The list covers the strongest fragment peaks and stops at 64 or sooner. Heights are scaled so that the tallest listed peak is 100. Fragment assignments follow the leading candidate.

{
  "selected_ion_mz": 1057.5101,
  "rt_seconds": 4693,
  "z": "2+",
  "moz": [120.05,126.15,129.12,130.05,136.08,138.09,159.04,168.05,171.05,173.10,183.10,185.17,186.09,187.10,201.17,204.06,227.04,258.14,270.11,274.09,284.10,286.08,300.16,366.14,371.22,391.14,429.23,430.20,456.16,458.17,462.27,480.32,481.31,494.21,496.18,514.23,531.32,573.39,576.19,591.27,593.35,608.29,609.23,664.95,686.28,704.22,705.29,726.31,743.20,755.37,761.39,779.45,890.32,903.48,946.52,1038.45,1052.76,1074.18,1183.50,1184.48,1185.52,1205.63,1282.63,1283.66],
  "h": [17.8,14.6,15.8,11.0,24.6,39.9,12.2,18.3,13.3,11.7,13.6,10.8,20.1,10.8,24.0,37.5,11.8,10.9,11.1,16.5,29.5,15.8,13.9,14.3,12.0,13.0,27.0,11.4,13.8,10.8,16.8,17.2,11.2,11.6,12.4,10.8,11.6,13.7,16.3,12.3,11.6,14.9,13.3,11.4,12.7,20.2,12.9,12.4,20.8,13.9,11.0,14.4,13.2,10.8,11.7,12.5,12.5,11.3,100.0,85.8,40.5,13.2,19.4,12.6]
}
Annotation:
| m/z | ion |
|---|---|
| 480.32 | y3 +WFK |
| 608.29 | y4 +Q |
| 755.37 | y5 +F |
| 1183.50 | y9 |
| 1282.63 | y10 +V |
| 227.04 | b2 +IL |
| 761.39 | b7 |
| 129.12 | y1-H2O |
| 462.27 | y3-H2O |
| 591.27 | y4-NH3 |
| 456.16 | b4-H2O |
| 743.20 | b7-H2O |
| 286.08 | a3 |
| 120.05 | Imm-F |
| 159.04 | Imm-W |
| 1184.48 | y9 isotope |
| 1283.66 | y10 isotope |
Matches:
1. ILSC(+57.02)EASAVPMAEFQWFK	0.90
Mods: carbamidomethylation on C4
Calculated monoisotopic mass: 2113.0013 Da
Explained intensity: 36%
Bond coverage: 7 of 17
Source protein: Opioid-binding protein/cell adhesion molecule (OPCML, Q14982)
Residues: 241-258
Organism: Homo sapiens

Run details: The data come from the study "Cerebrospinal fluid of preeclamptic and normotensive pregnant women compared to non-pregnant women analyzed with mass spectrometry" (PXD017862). The biological material was derived from Homo sapiens. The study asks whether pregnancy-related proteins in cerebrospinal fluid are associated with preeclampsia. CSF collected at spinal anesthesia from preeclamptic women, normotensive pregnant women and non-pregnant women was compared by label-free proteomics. Sample conditions: material: cerebrospinal fluid. Cleavage enzyme: trypsin. Instrument = Orbitrap Fusion Lumos; fragmentation = HCD. Fragment tolerance: 0.5 m/z.